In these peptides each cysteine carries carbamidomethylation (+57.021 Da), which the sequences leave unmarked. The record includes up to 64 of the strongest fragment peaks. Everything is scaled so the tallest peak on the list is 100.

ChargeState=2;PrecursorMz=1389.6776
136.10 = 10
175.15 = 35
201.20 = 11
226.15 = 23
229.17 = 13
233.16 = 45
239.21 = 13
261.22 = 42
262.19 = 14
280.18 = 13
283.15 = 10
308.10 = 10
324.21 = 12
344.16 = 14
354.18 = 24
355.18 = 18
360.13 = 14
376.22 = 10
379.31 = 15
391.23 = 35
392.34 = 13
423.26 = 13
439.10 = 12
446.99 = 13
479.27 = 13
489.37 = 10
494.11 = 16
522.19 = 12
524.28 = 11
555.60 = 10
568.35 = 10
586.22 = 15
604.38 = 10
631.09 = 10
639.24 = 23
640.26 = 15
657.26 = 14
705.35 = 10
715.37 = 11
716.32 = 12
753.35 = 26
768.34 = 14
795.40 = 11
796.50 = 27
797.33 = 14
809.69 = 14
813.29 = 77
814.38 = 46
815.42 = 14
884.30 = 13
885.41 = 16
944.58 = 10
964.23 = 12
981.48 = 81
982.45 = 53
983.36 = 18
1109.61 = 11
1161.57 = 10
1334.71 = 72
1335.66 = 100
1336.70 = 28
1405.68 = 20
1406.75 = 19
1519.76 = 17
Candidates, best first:
1. FLVEDYCFADLAPQKPAPPLDTDR (prob. 99%)
Elemental formula: C126H188N30O39S; Precursor mass error: +1.3 ppm; Bond coverage: 13 of 23; Precursor neutral mass: 2777.341 Da
Peak identities: 136.10: imm. Y, 175.15: y1, 233.16: a2, 261.22: b2, 360.13: b3, 391.23: y3, 392.34: y3 isotope, 489.37: b4, 586.22: b5-H2O, 604.38: b5, 716.32: y6, 795.40: y7-H2O, 813.29: y7, 814.38: y7 isotope, 884.30: y8, 981.48: y9, 982.45: y9 isotope, 1109.61: y10, 1334.71: y12, 1405.68: y13, 1406.75: y13 isotope

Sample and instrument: The analysed material came from Homo sapiens. Conditions of this sample: run type: fraction series; strain: HCCLM3; material: cultured cells; health: hepatocellular carcinoma; medium: DMEM with 10% fetal bovine serum; extract: whole-cell lysate tryptic peptides, high-pH reversed-phase fractionated; fraction: 5. For digestion, trypsin was used. Acquired on Q Exactive HF with HCD. Fragment masses are of low resolution, good to about 0.5 m/z.